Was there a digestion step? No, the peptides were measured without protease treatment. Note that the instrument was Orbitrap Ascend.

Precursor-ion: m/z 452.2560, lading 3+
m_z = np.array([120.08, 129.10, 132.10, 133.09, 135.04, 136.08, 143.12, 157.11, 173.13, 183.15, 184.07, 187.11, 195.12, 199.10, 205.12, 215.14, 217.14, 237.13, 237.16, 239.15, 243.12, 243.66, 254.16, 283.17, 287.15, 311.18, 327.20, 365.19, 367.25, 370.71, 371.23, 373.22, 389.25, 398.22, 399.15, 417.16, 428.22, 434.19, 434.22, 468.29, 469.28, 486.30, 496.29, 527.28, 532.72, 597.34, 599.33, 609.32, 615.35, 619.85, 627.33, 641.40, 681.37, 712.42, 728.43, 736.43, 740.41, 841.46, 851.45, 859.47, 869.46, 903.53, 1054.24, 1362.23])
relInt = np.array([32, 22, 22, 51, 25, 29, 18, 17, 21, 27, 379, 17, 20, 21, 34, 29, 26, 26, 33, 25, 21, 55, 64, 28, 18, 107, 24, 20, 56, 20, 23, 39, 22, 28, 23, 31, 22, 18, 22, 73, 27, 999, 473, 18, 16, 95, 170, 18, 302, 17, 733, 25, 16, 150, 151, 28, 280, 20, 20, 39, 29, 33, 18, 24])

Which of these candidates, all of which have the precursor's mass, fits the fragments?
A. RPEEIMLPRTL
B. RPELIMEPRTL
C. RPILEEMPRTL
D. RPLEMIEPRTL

RPLEMIEPRTL (D). Matched b and y ion counts: 6 for A, 11 for B, 7 for C and 14 for D.

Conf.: 99%
Peaks accounted for:
* 132.10 = y_1
* 215.14 = y_2-H2O
* 237.13 = b_2-NH3
* 243.66 = y_4^2
* 254.16 = b_2
* 367.25 = b_3
* 370.71 = b_6^2
* 389.25 = y_3
* 468.29 = y_4-H2O
* 469.28 = y_4-NH3
* 486.30 = y_4
* 496.29 = b_4
* 597.34 = y_5-H2O
* 599.33 = a_5
* 609.32 = b_5-H2O
* 615.35 = y_5
* 627.33 = b_5
* 712.42 = a_6
* 728.43 = y_6
* 740.41 = b_6
* 841.46 = y_7-H2O
* 859.47 = y_7
* 869.46 = b_7